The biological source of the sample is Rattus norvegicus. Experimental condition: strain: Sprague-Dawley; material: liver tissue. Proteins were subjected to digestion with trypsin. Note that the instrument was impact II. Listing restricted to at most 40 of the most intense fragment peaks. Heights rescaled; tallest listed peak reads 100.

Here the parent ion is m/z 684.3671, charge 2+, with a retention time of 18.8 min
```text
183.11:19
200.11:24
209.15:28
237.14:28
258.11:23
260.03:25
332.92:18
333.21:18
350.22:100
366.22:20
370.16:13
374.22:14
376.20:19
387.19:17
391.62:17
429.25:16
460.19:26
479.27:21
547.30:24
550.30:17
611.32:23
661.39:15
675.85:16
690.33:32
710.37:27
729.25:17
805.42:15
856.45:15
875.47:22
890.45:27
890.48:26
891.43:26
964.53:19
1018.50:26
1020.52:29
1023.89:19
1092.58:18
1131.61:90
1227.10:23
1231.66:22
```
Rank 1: HVIQSISAQQEK, 0.99
Modified residues: none
Precursor error: -0.6 ppm
Intensity explained: 44%
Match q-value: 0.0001
Ion assignments: b2 at 237.14 | internal-QE at 258.11 | b3 at 350.22 | y3-NH3 at 387.19 | b5-H2O at 547.30 | b11^2 at 611.32 | precursor-NH3^2 at 675.85 | y6 at 690.33 | y8 at 890.45 | b9 at 964.53 | y9 at 1018.50 | b10 at 1092.58 | y10 at 1131.61